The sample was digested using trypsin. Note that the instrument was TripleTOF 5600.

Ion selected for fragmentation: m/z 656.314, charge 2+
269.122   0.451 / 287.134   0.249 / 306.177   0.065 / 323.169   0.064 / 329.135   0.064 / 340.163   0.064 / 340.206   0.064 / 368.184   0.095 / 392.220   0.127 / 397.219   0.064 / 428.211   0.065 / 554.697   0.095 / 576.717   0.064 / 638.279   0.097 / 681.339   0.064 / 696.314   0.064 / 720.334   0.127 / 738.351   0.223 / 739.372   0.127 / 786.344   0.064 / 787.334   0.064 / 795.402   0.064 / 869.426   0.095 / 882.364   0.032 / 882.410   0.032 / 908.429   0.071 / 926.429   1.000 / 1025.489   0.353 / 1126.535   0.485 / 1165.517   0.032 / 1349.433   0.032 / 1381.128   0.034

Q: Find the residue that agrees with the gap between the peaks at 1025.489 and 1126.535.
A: The step is 101.046; threonine (T) has residue mass 101.048 and matches it.

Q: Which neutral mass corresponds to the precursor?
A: The neutral mass is 1310.613 Da, from (m/z − 1.00728) × 2.

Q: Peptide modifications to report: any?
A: No, nothing to report.

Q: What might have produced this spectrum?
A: GQTVGMGTTSSTGK
Conf.: 0.99

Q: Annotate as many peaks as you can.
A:
269.122 b3-H2O
287.134 b3
392.220 y4
681.339 y7
738.351 y8
908.429 y10-H2O
926.429 y10
1025.489 y11
1126.535 y12
1165.517 b13

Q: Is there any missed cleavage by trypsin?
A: Count: 0.

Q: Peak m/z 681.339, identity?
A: That peak, m/z 681.339, is y7: the last 7 residues (TTSSTGK), charge 1+.

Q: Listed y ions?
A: y4, y7, y8, y10, y11 and y12.

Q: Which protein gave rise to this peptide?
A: Villin-1 (A0A8C7QA15), residues 357 to 370; it is shared, with other genes numbering 9.